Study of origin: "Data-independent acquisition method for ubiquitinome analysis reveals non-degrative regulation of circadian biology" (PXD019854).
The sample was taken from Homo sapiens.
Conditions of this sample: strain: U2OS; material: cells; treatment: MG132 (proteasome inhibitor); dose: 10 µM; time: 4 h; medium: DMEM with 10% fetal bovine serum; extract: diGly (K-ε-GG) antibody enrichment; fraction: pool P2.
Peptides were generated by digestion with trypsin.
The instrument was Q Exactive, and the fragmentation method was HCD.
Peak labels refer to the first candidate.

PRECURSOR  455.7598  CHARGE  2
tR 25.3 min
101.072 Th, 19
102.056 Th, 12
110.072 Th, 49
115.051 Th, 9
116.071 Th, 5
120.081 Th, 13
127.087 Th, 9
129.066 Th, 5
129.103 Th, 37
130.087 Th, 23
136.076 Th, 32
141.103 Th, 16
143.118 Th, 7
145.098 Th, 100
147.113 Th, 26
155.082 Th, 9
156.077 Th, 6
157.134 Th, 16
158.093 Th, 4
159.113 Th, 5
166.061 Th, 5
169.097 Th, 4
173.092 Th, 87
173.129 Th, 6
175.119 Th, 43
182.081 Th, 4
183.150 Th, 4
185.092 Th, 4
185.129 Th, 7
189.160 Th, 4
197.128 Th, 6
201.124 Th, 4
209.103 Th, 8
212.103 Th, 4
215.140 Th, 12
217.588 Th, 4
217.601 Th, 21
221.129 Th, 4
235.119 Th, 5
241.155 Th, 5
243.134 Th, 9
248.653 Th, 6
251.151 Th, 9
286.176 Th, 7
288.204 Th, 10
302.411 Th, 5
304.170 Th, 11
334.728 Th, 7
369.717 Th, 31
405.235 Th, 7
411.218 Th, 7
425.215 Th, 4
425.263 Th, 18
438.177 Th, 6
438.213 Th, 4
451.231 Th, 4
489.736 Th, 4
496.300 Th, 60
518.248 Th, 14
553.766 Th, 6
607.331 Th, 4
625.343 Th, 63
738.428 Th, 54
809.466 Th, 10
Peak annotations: {"y1": 175.119, "y2": 288.204, "y3": 425.263, "y4": 496.300, "y4 2+": 248.653, "y5": 625.343, "y6": 738.428, "y6 2+": 369.717, "y7": 809.466, "y7 2+": 405.235, "b2": 173.092, "b3": 286.176, "y1-NH3": 158.093, "y5-H2O": 607.331, "y5-H2O 2+": 304.170, "b2-H2O": 155.082, "a2": 145.098, "AL-CO internal": 157.134, "AL internal": 185.129, "AH internal": 209.103, "LE-CO internal": 215.140, "LE internal": 243.134, "HI internal": 251.151, "LEAH internal": 451.231, "immonium E": 102.056, "immonium H": 110.072}
Best hit: TALEAHIR
Posterior probability: 99%
Elemental formula: C39H67N13O12
Precursor error: +2.0 ppm
Intensity explained: 65%
Bond coverage: 7 of 7
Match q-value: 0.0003
Protein: Zinc finger homeobox protein 3 (ZFHX3, Q15911)
Position in protein: 2724-2731
Species: Homo sapiens
Residues the ladder does not order: none